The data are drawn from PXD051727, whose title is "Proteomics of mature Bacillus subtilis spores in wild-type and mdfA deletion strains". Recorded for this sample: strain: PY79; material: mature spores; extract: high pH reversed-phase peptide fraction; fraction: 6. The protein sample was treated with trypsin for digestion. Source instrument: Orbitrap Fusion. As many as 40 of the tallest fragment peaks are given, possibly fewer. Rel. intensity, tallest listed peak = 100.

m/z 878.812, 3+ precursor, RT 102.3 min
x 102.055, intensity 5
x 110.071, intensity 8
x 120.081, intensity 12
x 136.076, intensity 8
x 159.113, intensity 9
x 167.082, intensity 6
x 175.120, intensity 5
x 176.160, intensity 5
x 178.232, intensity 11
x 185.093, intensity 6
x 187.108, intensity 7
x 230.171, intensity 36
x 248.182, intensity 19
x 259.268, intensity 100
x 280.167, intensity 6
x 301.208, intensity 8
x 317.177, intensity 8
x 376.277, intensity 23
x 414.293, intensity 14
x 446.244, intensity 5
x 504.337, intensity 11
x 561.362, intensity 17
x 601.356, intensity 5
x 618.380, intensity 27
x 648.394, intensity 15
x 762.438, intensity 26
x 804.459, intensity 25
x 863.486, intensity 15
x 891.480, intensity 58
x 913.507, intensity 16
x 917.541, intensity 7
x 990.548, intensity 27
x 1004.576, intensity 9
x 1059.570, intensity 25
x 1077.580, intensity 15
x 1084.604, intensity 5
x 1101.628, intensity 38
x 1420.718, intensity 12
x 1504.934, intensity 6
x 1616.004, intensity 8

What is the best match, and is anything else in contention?
(tmt)-AIFSNEVSVEDLPSLWNQK(tmt)
Confidence in the match: confident, 99%

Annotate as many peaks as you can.
376.277: y1; 504.337: y2; 618.380: y3; 804.459: y4; 917.541: y5; 1004.576: y6; 1101.628: y7; 301.208: b1; 414.293: b2; 561.362: b3; 648.394: b4; 762.438: b5; 891.480: b6; 990.548: b7; 1077.580: b8; 1420.718: b11; 601.356: y3-NH3; 1084.604: y7-NH3; 1059.570: b8-H2O; 863.486: a6; 159.113: VS-CO internal; 167.082: PS-H2O internal; 185.093: PS internal; 187.108: VS internal; 102.055: imm. E; 120.081: imm. F; 230.171: tag ion

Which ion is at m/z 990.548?
For m/z 990.548, the assignment is b7: the first 7 residues (AIFSNEV), charge 1+.